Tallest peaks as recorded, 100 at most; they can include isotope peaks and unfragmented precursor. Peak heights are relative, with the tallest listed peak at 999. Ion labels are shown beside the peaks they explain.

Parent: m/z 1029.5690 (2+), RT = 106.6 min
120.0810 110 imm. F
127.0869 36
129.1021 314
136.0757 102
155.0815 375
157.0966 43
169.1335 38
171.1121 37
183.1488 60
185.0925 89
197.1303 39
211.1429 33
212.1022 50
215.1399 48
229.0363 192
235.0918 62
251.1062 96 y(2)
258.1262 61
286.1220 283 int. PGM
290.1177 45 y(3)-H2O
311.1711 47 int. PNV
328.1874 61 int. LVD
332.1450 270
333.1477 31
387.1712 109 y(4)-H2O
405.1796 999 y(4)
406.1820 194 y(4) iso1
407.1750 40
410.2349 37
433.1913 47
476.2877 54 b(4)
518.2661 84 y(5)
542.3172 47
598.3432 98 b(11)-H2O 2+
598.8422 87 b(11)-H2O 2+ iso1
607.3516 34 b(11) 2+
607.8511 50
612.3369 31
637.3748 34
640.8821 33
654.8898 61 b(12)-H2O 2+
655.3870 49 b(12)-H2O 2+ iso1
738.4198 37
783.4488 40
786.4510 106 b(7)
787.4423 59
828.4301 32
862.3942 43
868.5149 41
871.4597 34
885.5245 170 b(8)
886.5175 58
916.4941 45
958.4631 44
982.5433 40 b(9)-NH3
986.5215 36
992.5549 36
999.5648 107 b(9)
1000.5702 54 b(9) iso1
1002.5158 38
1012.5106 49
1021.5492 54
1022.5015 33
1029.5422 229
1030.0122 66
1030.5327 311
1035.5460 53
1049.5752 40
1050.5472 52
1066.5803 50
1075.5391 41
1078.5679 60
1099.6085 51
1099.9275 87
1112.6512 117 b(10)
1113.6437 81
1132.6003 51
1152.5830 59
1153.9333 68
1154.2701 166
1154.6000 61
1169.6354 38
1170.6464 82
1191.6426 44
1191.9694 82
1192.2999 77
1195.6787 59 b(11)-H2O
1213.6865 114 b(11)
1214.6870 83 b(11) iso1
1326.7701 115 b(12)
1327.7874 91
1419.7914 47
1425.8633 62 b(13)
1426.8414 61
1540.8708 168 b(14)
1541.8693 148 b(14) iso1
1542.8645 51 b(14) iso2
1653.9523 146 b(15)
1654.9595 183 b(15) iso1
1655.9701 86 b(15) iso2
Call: KIFSPNVVNLTLVDLPGMT (99%)
Molecular formula: C94H156N22O27S
Calculated monoisotopic mass: 2057.1231 Da
Precursor error: +0.2 ppm
Intensity explained: 46%
Organism: Homo sapiens

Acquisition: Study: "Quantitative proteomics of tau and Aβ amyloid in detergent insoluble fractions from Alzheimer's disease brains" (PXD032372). Species of origin: Homo sapiens. Experimental condition: material: frontal cortex; clinical group: Alzheimer's disease. Digested with Lys-N. Instrument: Orbitrap Eclipse; fragmentation: HCD.